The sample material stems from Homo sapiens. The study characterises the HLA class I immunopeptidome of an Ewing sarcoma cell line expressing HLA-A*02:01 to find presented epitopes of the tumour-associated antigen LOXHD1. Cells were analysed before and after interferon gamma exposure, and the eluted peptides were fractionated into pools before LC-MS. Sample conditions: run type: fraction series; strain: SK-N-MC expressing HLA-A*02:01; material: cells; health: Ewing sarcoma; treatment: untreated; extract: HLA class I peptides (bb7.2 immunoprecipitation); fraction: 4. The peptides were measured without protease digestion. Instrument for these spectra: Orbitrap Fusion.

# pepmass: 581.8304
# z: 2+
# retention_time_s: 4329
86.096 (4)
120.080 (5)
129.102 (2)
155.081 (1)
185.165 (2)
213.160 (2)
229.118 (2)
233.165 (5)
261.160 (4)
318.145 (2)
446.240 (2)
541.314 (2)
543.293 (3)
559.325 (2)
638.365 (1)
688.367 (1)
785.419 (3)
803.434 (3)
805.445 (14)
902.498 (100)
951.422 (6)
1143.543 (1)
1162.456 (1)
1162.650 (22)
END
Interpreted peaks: 805.445 y7; 902.498 y8 +P; 261.160 b2 +FL; 803.434 b7; 229.118 y2-H2O; 785.419 b7-H2O; 233.165 a2; 1162.650 p; 155.081 int(PG); 318.145 int(PGY); 446.240 int(PGYK); 543.293 int(PPGYK); 559.325 int(PGYKI); 688.367 int(PGYKIE); 86.096 Imm-L/I; 120.080 Imm-F
Leading candidate: FLPPGYKIEV - 90%
Chemical formula: C58H87N11O14; Precursor error: +2.4 ppm; Explained intensity: 91%; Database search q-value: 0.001; Protein: Paired amphipathic helix protein Sin3a (SIN3A, Q96ST3); Protein positions: 185-194; Precursor neutral mass: 1161.646 Da; Order taken from the database: F1-L2, P4-K7, I8-V10